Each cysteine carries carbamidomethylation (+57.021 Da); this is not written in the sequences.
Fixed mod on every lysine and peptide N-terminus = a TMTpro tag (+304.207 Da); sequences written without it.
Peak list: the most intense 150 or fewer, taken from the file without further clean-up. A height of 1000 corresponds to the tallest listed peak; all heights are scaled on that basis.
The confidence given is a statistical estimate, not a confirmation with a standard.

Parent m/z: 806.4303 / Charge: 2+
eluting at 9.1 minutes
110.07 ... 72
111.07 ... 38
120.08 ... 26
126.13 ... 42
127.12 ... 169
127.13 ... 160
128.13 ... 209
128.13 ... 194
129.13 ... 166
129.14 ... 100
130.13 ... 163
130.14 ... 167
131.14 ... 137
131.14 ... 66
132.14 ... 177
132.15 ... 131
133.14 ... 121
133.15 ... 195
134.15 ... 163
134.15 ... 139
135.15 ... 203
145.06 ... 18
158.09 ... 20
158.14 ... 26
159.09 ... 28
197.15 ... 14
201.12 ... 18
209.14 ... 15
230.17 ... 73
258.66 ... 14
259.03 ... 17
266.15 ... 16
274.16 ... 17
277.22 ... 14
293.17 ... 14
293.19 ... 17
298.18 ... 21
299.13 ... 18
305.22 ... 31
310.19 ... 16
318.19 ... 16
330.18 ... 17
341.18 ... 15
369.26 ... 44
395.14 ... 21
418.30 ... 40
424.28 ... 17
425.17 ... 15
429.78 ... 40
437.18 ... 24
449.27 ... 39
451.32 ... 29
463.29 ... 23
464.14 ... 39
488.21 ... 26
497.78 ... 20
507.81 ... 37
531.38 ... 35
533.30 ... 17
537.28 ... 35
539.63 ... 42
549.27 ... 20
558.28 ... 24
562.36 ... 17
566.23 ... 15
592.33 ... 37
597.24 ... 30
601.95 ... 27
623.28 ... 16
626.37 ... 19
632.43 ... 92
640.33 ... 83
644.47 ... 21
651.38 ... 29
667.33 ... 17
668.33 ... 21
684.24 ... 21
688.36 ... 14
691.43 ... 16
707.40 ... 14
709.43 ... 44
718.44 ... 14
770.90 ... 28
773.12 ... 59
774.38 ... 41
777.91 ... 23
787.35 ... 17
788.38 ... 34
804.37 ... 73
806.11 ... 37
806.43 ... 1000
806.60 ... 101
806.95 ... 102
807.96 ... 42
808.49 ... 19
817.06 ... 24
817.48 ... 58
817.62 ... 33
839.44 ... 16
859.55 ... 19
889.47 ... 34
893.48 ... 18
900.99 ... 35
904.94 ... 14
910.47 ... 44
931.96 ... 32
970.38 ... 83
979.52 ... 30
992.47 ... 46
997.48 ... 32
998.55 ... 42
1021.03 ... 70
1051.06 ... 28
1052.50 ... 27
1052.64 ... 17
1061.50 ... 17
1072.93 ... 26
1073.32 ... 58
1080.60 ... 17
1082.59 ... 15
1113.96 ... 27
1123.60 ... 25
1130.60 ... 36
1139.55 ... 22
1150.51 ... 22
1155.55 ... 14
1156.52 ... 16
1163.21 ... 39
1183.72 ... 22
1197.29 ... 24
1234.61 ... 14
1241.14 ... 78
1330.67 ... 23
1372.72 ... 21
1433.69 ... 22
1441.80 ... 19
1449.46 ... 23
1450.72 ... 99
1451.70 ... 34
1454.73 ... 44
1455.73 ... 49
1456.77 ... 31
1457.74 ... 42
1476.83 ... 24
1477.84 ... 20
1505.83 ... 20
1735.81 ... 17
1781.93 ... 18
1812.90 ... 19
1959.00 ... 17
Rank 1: GSIFVWASGNGGR (very likely)
Error: -1.8 ppm
Matched intensity: 39%
Cleavages seen: 4 of 12
Measured neutral mass: 1610.846 Da
Marked peaks: y8 = 804.37; b2 = 449.27; b3 = 562.36; b4 = 709.43; b5 = 808.49; y1-17 = 158.09; y8-17 = 787.35; Imm-F = 120.08; Imm-W = 159.09; tag ion = 305.22; reporter ion = 126.13; reporter ion = 127.12; reporter ion = 127.13; reporter ion = 128.13; reporter ion = 128.13; reporter ion = 129.13; reporter ion = 129.14; reporter ion = 130.13; reporter ion = 130.14; reporter ion = 131.14; reporter ion = 131.14; reporter ion = 132.14; reporter ion = 132.15; reporter ion = 133.14; reporter ion = 133.15; reporter ion = 134.15; reporter ion = 134.15; reporter ion = 135.15

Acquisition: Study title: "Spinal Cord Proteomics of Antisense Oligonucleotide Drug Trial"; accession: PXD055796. Organism(s): Homo sapiens. Sample conditions: run type: fraction series; material: spinal cord tissue; extract: high-pH reversed-phase peptide fraction; fraction: 25. The proteins were cleaved with trypsin. For these measurements the instrument was Orbitrap Astral and fragmentation was done by HCD.